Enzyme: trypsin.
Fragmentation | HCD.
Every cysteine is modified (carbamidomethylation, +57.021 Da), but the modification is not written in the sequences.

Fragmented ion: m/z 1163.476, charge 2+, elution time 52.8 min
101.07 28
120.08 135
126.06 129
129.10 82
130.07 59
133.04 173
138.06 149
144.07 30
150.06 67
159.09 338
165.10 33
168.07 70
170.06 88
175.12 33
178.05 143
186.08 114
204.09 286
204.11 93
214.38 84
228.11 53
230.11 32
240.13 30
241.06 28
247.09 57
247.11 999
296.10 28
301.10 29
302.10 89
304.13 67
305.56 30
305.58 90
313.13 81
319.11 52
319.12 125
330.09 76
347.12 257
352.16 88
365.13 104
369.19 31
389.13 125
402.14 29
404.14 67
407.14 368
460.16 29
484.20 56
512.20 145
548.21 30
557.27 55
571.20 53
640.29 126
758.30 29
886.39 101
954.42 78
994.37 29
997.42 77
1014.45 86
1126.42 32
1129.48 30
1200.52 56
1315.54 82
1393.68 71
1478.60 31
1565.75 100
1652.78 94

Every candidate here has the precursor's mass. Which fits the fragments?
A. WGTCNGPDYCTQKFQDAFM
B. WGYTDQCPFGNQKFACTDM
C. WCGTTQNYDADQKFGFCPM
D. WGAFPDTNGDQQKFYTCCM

C, peptide WCGTTQNYDADQKFGFCPM. Series b and y, matched ions: 4 for A, 1 for B, 13 for C and 1 for D.

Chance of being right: 99%
Annotated peaks:
  101.07 immonium Q
  120.08 immonium F
  133.04 immonium C(cam)
  150.06 y1+
  159.09 immonium W
  230.11 int(TQ)
  247.11 y2+
  301.10 int(CGT-H2O)
  302.10 int(DAD)
  319.11 int(CGT)
  319.12 a2+
  347.12 b2+
  352.16 int(FGF)
  365.13 int(GFC)
  389.13 y3-H2O+
  404.14 b3+
  407.14 y3+
  512.20 int(FGFC)
  758.30 y6+
  886.39 y7+
  994.37 b8-NH3+
  997.42 y8-NH3+
  1014.45 y8+
  1126.42 b9+
  1129.48 y9+
  1200.52 y10+
  1315.54 y11+
  1478.60 y12+